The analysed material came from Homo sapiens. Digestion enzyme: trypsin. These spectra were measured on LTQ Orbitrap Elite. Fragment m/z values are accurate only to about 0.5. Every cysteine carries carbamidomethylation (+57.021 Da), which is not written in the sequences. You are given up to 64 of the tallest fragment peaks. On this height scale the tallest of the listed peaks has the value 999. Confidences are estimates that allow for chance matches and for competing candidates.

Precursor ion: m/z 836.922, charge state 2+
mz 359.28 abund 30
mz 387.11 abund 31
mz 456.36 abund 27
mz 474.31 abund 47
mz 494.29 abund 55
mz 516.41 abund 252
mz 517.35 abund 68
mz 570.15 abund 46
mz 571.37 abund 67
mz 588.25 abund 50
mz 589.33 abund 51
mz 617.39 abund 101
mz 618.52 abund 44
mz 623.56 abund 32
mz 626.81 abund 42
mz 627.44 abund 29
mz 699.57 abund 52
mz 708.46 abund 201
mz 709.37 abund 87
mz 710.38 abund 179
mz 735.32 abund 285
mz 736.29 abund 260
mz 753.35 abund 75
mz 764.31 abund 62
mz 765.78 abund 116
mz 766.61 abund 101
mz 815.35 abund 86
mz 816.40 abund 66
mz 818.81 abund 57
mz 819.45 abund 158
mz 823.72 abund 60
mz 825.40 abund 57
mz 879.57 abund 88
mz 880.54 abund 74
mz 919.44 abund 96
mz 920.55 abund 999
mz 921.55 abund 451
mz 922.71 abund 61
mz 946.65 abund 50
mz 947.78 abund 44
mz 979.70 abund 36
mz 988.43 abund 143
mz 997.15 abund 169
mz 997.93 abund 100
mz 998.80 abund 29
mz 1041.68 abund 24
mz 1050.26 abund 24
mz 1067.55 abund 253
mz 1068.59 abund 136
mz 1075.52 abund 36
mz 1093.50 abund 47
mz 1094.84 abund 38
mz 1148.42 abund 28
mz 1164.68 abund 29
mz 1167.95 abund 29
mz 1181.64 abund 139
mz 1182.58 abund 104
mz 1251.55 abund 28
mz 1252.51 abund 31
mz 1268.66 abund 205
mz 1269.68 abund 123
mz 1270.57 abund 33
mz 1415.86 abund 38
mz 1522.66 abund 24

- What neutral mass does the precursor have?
  1671.829 Da, the result of (m/z minus 1.00728) times 2.

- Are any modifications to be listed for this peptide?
  Yes (a SILAC label on K15).

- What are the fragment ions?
  y4	494.29
y6	710.38
y8	920.55
y9	1067.55
y10	1181.64
y11	1268.66
y12	1415.86
y12 2+	708.46
b7	753.35
b14	1522.66
y10-NH3	1164.68
y11-NH3	1251.55
b4-H2O	387.11
b5-H2O	474.31
b6-H2O	588.25
b6-NH3	589.33
b7-H2O	735.32
y8 isotope	921.55
y9 isotope	1068.59
y10 isotope	1182.58
y11 isotope	1269.68

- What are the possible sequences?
  EGAFSNFPISEETIK(+4) (confident)